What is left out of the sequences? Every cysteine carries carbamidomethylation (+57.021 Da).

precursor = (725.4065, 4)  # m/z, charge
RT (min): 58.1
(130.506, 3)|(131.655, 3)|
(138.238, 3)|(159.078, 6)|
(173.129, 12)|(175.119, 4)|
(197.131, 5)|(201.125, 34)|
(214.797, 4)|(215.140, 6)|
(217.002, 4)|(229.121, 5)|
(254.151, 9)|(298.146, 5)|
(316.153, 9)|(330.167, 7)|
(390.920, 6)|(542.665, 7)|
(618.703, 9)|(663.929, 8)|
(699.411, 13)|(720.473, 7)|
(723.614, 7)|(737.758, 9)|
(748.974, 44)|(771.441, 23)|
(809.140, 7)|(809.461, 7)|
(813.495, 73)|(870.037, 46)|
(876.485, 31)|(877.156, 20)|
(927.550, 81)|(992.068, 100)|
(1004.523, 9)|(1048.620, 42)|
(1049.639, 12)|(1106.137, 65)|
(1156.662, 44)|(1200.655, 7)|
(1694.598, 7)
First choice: ASLSDLTDLEDIEGLTVRQLKEILAR, 90%
Formula: C125H216N34O44; Matched intensity: 88%; Source protein: E3 ubiquitin-protein ligase rififylin (RFFL, Q8WZ73); Residues: 239-264
Annotation: 992.068 (y17++); 927.550 (y16++); 813.495 (y14++); 1106.137 (y19++); 870.037 (y15++); 748.974 (y13++); 1156.662 (y20++); 1048.620 (y18++); 201.125 (internal-SL); 876.485 (y23+++); 771.441 (y20+++); 699.411 (y18+++); 173.129 (internal-SL-CO); 254.151 (b3-H2O+); 737.758 (y19+++); 316.153 (internal-LSD); 618.703 (y16+++); 663.929 (y11++); 809.140 (y21+++); 720.473 (y12++); 330.167 (internal-DLT); 542.665 (y14+++); 215.140 (internal-LT); 159.078 (b2+); 229.121 (internal-DL); 197.131 (internal-LT-H2O); 175.119 (y1+)

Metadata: The origin of the sample is Homo sapiens. Proteolysis: trypsin. The peptide ions were fragmented by HCD.